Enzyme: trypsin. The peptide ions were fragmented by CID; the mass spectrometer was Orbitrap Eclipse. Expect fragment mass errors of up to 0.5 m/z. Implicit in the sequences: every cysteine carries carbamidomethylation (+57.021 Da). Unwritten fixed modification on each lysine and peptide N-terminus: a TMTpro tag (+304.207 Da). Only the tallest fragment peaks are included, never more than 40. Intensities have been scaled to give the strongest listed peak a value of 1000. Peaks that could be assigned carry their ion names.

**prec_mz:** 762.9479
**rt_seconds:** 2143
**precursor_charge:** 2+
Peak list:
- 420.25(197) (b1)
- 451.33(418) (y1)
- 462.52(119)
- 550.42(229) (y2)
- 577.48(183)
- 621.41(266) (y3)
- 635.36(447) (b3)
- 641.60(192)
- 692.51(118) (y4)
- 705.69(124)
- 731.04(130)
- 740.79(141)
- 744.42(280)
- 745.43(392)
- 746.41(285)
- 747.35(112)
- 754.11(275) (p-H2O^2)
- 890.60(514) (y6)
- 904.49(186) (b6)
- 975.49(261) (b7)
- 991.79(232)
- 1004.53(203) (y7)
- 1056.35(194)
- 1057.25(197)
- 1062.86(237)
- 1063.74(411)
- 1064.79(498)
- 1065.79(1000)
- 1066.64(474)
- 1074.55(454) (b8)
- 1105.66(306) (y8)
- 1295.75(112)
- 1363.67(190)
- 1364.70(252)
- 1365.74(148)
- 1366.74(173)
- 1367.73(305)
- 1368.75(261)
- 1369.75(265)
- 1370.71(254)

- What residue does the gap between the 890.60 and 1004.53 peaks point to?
  Difference 113.93, in line with asparagine (N) (residue mass 114.04).

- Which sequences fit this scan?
  DTNPTAAVK, confident, 99%

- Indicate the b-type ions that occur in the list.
  b1, b3, b6, b7 and b8.

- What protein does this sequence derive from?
  Hexokinase HKDC1 (HKDC1, Q2TB90), residues 54 to 62.